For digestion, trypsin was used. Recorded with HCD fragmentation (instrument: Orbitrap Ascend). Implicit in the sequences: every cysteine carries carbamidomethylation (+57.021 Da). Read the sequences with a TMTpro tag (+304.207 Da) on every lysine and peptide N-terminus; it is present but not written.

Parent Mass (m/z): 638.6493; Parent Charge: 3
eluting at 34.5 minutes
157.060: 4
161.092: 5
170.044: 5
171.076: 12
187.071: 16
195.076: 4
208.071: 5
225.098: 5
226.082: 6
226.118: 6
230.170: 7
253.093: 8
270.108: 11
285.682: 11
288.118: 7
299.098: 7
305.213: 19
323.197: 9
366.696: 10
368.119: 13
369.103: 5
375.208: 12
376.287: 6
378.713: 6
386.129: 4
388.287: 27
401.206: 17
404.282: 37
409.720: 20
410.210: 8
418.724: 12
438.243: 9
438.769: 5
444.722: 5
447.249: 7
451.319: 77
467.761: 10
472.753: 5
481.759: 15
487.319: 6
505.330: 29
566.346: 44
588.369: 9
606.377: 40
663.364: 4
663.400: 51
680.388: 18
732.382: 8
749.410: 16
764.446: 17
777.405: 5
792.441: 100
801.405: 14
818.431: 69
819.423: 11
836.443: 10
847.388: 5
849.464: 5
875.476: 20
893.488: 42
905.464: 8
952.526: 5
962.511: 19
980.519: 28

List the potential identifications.
VTTGETSSS[Phospho]NDK (99%)

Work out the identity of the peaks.
792.441 -> b5 | 451.319 -> y1 | 663.400 -> b4 | 566.346 -> y2 | 893.488 -> b6 | 606.377 -> b3 | 404.282 -> b1 | 505.330 -> b2 | 980.519 -> b7 | 875.476 -> b6-H2O | 962.511 -> b7-H2O | 305.213 -> intact tag | 680.388 -> y3 | 764.446 -> a5 | 749.410 -> y4-H3PO4 | 187.071 -> int(GE) | 418.724 -> y5-H3PO4 2+ | 375.208 -> y4-H3PO4 2+ | 270.108 -> int(TGE-H2O) | 836.443 -> y5-H3PO4 | 588.369 -> b3-H2O | 288.118 -> int(TGE) | 376.287 -> a1 | 487.319 -> b2-H2O | 952.526 -> a7 | 847.388 -> y4 | 663.364 -> y3-NH3

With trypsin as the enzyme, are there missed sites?
Missed sites: 0.